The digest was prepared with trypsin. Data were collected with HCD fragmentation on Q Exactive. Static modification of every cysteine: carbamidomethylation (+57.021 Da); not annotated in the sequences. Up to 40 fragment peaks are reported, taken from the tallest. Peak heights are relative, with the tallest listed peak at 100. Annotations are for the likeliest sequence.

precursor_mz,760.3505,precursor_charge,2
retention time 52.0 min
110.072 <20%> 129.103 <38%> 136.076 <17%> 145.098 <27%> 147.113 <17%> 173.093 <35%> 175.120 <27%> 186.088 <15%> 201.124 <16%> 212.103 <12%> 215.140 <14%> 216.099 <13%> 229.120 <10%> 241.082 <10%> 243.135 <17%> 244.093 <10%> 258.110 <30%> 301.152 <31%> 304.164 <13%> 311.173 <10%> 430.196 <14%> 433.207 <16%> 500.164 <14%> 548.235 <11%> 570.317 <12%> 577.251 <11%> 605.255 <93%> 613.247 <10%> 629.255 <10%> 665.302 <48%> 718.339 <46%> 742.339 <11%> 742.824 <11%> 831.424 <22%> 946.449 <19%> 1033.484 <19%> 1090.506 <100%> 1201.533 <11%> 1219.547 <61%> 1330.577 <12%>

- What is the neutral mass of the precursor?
  M = (m/z − 1.00728) × 2 = 1518.686 Da.

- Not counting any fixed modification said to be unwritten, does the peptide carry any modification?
  The answer is no.

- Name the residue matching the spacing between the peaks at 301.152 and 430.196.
  The two peaks differ by 129.044; this matches glutamate (E), residue mass 129.043.

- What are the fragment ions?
  175.12 y1
304.16 y2
433.21 y3
548.24 y4
605.26 y5
718.34 y6
831.42 y7
946.45 y8
1033.48 y9
1090.51 y10
1219.55 y11
173.09 b2
301.15 b3
430.20 b4
1201.53 y11-H2O
1330.58 y12-NH3
665.30 y12-H2O++
145.10 a2
201.12 int. DL-CO
229.12 int. DL
258.11 int. QE

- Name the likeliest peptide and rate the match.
  TAQEGSDLLGDEER (99%)